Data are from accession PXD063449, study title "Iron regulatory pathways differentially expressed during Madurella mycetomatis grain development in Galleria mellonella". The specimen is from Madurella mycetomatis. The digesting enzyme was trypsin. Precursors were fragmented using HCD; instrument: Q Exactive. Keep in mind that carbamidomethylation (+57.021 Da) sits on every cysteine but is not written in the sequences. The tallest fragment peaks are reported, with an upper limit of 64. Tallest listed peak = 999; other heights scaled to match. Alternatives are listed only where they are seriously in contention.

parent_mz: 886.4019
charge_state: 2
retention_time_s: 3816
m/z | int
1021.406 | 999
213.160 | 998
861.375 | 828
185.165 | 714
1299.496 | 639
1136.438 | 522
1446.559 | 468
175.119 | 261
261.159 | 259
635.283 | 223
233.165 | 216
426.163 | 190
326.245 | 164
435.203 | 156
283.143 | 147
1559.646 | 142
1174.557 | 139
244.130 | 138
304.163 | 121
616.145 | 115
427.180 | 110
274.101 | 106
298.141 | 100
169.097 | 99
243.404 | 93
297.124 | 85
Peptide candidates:
  LVLFYDCPEAEMER: 99%
Modifications: only the fixed ones | Error: -3.6 ppm | Intensity explained: 89% | Source protein: Uridylate kinase (MMYC01_205046, A0A175W2S5) | Position in protein: 250-263 | Precursor neutral mass: 1770.789 Da | Order taken from the database: L1-V2, P8-E9, A10-E11
Fragment matches:
175.119  y1
185.165  a2
213.160  b2
233.165  LF-CO internal
261.159  LF internal
298.141  PEA internal
304.163  y2
326.245  b3
426.163  FYD internal
427.180  PEAE internal
435.203  y3
635.283  y5
861.375  y7
1021.406  y8
1136.438  y9
1299.496  y10
1446.559  y11
1559.646  y12